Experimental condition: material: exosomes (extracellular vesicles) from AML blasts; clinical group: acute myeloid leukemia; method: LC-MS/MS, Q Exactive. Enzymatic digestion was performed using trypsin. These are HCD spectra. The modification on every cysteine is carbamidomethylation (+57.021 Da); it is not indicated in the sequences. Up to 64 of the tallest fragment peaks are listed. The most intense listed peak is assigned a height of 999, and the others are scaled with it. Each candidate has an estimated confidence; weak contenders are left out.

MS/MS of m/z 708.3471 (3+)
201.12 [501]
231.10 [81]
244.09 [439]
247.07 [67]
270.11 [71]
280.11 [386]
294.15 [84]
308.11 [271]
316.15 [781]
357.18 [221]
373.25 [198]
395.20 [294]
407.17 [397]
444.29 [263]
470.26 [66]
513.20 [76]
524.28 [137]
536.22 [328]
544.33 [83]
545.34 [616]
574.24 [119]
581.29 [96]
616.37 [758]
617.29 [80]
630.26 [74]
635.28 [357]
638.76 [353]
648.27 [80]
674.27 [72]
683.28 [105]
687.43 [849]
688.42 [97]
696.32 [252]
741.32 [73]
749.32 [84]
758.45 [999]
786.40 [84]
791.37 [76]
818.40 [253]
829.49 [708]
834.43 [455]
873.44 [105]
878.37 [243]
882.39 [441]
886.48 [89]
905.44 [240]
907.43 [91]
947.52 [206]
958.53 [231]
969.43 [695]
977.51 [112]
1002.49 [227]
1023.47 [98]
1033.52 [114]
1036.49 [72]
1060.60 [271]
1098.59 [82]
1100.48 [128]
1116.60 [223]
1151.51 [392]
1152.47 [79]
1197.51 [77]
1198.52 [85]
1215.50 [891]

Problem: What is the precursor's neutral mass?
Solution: 2122.019 Da, i.e. (m/z − 1.00728) × 3.

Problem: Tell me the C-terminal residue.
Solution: Residue: arginine (R).

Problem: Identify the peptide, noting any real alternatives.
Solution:
1. CFVEVNEEGTEAAAATAVVR, probability 99%

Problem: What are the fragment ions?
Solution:
758.45,y8
616.37,y6
829.49,y9
545.34,y5
407.17,b3
280.11,a2
635.28,b5
536.22,b4
308.11,b2
444.29,y4
878.37,b7
958.53,y10
1116.60,y12
373.25,y3
749.32,b6
1098.59,y12-H2O

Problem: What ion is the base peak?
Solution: The peak at m/z 758.45 belongs to y8, i.e. the last 8 residues (AAATAVVR), charge 1+.

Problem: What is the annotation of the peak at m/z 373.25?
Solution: The signal at m/z 373.25 corresponds to y3, namely the last 3 residues (VVR), charge 1+.

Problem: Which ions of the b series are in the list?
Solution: b2, b3, b4, b5, b6 and b7.